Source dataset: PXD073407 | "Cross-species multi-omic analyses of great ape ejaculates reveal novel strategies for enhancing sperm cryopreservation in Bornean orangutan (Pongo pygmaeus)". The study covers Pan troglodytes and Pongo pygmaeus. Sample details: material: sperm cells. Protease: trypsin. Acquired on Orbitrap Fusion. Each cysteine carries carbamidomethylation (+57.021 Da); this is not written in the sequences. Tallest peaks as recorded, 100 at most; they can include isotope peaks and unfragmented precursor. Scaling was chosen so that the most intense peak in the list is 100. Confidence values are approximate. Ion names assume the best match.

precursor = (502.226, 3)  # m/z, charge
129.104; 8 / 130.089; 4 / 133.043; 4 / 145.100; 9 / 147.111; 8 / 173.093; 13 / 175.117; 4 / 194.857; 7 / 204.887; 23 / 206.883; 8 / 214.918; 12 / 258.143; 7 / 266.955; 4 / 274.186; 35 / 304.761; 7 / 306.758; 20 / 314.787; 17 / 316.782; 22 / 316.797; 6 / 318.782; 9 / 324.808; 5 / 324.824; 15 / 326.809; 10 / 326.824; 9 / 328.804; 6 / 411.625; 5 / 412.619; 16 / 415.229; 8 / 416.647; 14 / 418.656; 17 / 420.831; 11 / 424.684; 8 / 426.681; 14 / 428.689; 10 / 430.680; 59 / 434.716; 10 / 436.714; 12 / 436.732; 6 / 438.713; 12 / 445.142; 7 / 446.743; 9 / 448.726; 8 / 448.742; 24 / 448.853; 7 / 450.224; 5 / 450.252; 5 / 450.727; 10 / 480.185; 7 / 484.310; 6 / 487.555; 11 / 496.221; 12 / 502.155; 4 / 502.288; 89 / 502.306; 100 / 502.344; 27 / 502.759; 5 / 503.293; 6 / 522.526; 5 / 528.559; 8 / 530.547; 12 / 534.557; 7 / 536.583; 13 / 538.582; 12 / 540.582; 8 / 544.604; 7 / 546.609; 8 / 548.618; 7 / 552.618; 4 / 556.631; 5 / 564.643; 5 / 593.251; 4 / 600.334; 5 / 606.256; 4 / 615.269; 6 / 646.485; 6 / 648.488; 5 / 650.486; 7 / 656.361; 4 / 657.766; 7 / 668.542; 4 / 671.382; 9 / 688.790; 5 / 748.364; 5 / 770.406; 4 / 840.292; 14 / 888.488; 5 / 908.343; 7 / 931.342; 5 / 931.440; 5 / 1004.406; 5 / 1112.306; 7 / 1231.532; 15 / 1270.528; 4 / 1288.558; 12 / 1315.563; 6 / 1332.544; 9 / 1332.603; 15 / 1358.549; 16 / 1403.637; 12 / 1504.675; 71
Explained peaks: nothing assigned
Candidate: not identified
Neutral mass: 1503.656 Da